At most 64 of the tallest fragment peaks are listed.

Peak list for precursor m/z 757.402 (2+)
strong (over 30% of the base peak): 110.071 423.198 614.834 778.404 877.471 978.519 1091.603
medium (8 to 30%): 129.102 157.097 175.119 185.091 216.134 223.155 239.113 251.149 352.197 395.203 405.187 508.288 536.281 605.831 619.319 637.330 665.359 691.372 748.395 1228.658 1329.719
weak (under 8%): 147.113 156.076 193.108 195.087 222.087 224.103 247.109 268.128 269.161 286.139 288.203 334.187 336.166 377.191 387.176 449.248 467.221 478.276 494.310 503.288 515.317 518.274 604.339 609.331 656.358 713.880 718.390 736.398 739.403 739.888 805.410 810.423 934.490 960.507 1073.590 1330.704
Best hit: SPTHLTVSSTNTLR
Chance of being right: 0.99
Formula: C63H108N20O23
Theoretical neutral mass: 1512.7896 Da
Matched intensity: 89%
Source protein: Probable JmjC domain-containing histone demethylation protein 2C (JMJD1C, Q15652)
Residues: 1185-1198
Taxon: Homo sapiens
Residues the ladder does not order: N11-T12
Fragment annotation: 175.119 y1, 288.203 y2, 503.288 y4, 604.339 y5, 691.372 y6, 778.404 y7, 877.471 y8, 978.519 y9, 1091.603 y10, 1228.658 y11, 614.834 y11^2, 1329.719 y12, 665.359 y12^2, 713.880 y13^2, 185.091 b2, 286.139 b3, 423.198 b4, 536.281 b5, 637.330 b6, 736.398 b7, 960.507 y9-H2O, 1073.590 y10-H2O, 605.831 y11-H2O^2, 656.358 y12-H2O^2, 268.128 b3-H2O, 405.187 b4-H2O, 518.274 b5-H2O, 619.319 b6-H2O, 718.390 b7-H2O, 805.410 b8-H2O, 157.097 a2, 395.203 a4, 508.288 a5, 609.331 a6, 748.395 prec-H2O^2, 223.155 int(HL-CO), 239.113 int(TH), 251.149 int(HL), 334.187 int(THL-H2O), 336.166 int(PTH), 352.197 int(THL), 449.248 int(PTHL), 110.071 immonium H

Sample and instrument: The sample is from Homo sapiens. Conditions of this sample: strain: K562; treatment: none (nuclear proteome); extract: nuclear extract, FASP digest; method: label-free, SAX fractionation; fraction: SAX pH 11. Digest: trypsin. Note that fragmentation was by HCD.